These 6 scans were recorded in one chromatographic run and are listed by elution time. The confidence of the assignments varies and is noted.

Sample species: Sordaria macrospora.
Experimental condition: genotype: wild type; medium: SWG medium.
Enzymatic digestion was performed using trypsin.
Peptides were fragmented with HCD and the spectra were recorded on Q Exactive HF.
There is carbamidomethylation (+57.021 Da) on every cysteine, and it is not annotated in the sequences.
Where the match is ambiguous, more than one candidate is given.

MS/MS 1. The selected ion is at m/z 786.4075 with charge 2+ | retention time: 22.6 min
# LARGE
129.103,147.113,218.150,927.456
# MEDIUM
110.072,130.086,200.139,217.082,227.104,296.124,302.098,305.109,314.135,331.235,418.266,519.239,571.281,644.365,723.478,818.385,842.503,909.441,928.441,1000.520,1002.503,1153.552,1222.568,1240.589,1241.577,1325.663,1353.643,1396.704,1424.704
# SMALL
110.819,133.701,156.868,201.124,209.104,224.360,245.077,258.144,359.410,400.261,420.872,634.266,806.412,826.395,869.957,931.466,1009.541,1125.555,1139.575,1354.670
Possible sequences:
* DEGIRPGTTPESLAK as its M+1 isotope 0.99
PTMs: none
Calculated mass: 1569.7999 Da
From protein: 3-ketoacyl-CoA thiolase (SMACR_07268, A0A8S8ZS70)
Fragment assignments:
- y1-H2O, 129.103
- y1-NH3, 130.086
- y1, 147.113
- y2-H2O, 200.139
- y2-NH3, 201.124
- a2, 217.082
- y2, 218.150
- int(PE), 227.104
- b2, 245.077
- int(PES-H2O), 296.124
- b3, 302.098
- int(PES), 314.135
- y3, 331.235
- y4-H2O, 400.261
- y4, 418.266
- b5, 571.281
- y6, 644.365
- b8, 826.395
- b9-H2O, 909.441
- b9, 927.456
- y10, 1000.520
- a11, 1125.555
- b11, 1153.552
- b12-H2O, 1222.568
- b12, 1240.589
- a14, 1396.704
- b14, 1424.704

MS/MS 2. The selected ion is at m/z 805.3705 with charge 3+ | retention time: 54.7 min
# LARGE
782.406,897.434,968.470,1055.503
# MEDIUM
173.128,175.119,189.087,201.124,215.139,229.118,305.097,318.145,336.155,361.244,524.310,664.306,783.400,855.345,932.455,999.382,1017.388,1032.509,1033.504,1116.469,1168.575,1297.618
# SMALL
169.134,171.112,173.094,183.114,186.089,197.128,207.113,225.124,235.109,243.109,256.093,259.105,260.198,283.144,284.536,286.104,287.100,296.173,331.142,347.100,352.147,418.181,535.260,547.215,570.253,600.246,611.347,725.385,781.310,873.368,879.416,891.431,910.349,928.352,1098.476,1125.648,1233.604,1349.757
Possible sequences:
* TSFYATDCAVELSADGNSYTIK as its M+1 isotope 0.99
PTMs: only the fixed ones
Calculated mass: 2412.0791 Da
From protein: Survival factor 1 (SMACR_01812, A0A8S9A091)
Fragment assignments:
- int(AV), 171.112
- int(AT), 173.094
- int(LS-CO), 173.128
- int(LS-H2O), 183.114
- b2, 189.087
- int(TI-H2O), 197.128
- int(LS), 201.124
- int(SF-CO), 207.113
- int(TI), 215.139
- int(VE), 229.118
- int(SF), 235.109
- int(GNS), 259.105
- y2, 260.198
- int(DGN), 287.100
- b3-H2O, 318.145
- int(CAV), 331.142
- b3, 336.155
- int(DCA), 347.100
- y3, 361.244
- y4, 524.310
- b5, 570.253
- y5, 611.347
- y6, 725.385
- y7, 782.406
- y8-H2O, 879.416
- y8, 897.434
- b8-H2O, 928.352
- y9, 968.470
- b9-H2O, 999.382
- b9, 1017.388
- y10, 1055.503
- b10, 1116.469
- y11, 1168.575
- y12, 1297.618

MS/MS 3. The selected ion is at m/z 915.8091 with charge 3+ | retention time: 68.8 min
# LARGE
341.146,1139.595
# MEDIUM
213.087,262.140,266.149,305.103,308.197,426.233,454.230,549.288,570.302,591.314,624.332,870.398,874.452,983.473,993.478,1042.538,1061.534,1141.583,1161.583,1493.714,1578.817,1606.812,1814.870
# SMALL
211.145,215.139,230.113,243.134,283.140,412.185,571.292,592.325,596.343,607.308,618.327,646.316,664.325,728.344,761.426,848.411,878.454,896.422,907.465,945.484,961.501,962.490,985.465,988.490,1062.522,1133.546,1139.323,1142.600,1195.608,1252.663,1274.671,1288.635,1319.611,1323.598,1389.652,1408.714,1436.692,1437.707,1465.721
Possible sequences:
* VAPDQLPPLPANEELPPAPIDSSIDK + a sodium ion in place of a proton (+21.982 Da) (site open) 0.40
* anything else 0.60
Fragment assignments:
- int(LP), 211.145
- int(PD), 213.087
- int(EL-CO), 215.139
- int(EL), 243.134
- y2, 262.140
- int(PPA), 266.149
- int(PAN), 283.140
- int(LPP), 308.197
- int(PDQ), 341.146
- int(APDQ), 412.185
- int(PDQL), 454.230
- y5, 549.288
- y11^2+, 570.302
- int(PPAPID), 591.314
- a6, 596.343
- b6-NH3, 607.308
- y12-NH3^2+, 618.327
- b6, 624.332
- y6-H2O, 646.316
- y6, 664.325
- y8, 874.452
- y9, 945.484
- y10, 1042.538
- y20^2+, 1061.534
- y11, 1139.595
- y12, 1252.663
- a14, 1465.721
- b14, 1493.714
- a15, 1578.817
- b15, 1606.812
- y17, 1814.870

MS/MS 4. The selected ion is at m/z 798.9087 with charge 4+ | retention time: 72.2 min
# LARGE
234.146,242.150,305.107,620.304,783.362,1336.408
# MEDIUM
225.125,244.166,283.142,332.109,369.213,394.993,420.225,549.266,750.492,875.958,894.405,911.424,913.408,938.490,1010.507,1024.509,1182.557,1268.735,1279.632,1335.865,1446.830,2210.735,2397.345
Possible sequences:
* IQGPDASKPTLAAFLATDDPSALQYAEWSK as its M+1 isotope 0.90
PTMs: none
Calculated mass: 3190.5823 Da
From protein: Methylenetetrahydrofolate dehydrogenase [NAD(+)] (SMACR_00239, A0A8S9A912)
Fragment assignments:
- b2-NH3, 225.125
- y2, 234.146
- b2, 242.150
- int(QGP), 283.142
- int(TDD), 332.109
- int(PSAL), 369.213
- y3, 420.225
- y4, 549.266
- y5, 620.304
- y6, 783.362
- y7-NH3, 894.405
- y7, 911.424
- y8, 1024.509
- y11, 1279.632

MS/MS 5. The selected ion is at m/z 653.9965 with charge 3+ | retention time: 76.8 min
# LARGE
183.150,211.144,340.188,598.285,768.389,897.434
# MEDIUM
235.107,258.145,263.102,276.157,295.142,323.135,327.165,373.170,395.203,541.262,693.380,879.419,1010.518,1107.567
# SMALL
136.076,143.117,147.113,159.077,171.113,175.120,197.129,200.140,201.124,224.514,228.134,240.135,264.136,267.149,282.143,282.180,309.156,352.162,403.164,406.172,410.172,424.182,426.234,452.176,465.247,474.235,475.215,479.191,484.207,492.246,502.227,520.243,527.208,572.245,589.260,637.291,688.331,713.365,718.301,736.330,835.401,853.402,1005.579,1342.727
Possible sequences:
* TGVDFFSVPIELGPN[Ammonia-loss]GAEK 0.70
* anything else 0.30
Fragment assignments:
- int(LG-CO), 143.117
- y1, 147.113
- b2, 159.077
- int(LG), 171.113
- int(PI-CO), 183.150
- int(VP), 197.129
- int(PI), 211.144
- int(FS), 235.107
- b3-H2O, 240.135
- b3, 258.145
- int(DF), 263.102
- int(FF-CO), 267.149
- y2, 276.157
- int(FF), 295.142
- int(PN[Ammonia-loss]GA), 323.135
- int(PIE), 340.188
- b4, 373.170
- int(DFF), 410.172
- int(PN[Ammonia-loss]GAE), 452.176
- y5-NH3, 484.207
- a5, 492.246
- b5-H2O, 502.227
- b5, 520.243
- y6, 598.285
- y7-H2O, 637.291
- b7-H2O, 736.330
- y8, 768.389
- b8-H2O, 835.401
- b8, 853.402
- y9-H2O, 879.419
- y9, 897.434
- y10, 1010.518
- y11, 1107.567

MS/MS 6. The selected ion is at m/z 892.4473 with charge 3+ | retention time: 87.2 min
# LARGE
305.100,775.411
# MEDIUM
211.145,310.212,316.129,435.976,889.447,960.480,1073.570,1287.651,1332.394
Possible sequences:
* AEPLVLEYWN[Deamidated]AWELANPVEQFR 0.35
* AEPLVLEYWNAWELANPVEQFR as its M+1 isotope 0.25
* anything else 0.40
Fragment assignments (top candidate):
- int(PL), 211.145
- int(PLV), 310.212
- int(WE), 316.129
- y6, 775.411
- y7, 889.447
- y8, 960.480
- y9, 1073.570